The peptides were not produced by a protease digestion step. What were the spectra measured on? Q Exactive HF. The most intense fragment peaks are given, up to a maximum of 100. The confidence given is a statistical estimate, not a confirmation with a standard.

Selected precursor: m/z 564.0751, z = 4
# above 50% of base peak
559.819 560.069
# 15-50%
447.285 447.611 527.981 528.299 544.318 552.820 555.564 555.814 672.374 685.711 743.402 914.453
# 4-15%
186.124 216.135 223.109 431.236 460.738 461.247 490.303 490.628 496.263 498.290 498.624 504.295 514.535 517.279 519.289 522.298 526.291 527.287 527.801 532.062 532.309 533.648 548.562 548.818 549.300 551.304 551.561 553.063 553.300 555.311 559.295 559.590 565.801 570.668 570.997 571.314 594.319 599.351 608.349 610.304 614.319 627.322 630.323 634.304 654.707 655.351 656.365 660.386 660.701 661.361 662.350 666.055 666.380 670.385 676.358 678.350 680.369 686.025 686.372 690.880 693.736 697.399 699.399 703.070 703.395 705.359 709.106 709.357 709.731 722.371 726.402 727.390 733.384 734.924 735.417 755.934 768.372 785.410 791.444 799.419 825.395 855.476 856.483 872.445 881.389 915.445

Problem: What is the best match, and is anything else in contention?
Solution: KERELEEARKKLAQIRQQ, confident

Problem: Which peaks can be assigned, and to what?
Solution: 431.236 is y3 | 447.285 is y11+++ | 490.303 is y12+++ | 504.295 is b12+++ | 527.287 is y4-NH3 | 527.981 is b13+++ | 544.318 is y4 | 559.819 is precursor-NH3++++ | 560.069 is precursor-NH3++++ 13C | 570.668 is b14+++ | 570.997 is y14+++ | 608.349 is b15+++ | 655.351 is y5-NH3 | 656.365 is b5 | 660.386 is b16+++ | 666.055 is y16+++ | 672.374 is y5 | 690.880 is b11-NH3++ | 699.399 is b11++ | 703.070 is b17+++ | 726.402 is y6-NH3 | 734.924 is y12++ | 743.402 is y6 | 755.934 is b12++ | 768.372 is b6-NH3 | 785.410 is b6 | 791.444 is b13++ | 855.476 is b14++ | 856.483 is y7 | 914.453 is b7

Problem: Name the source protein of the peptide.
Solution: Talin-1 (TLN1, Q9Y490), residues 2511 to 2528 (not unique: other genes encoding it, 1).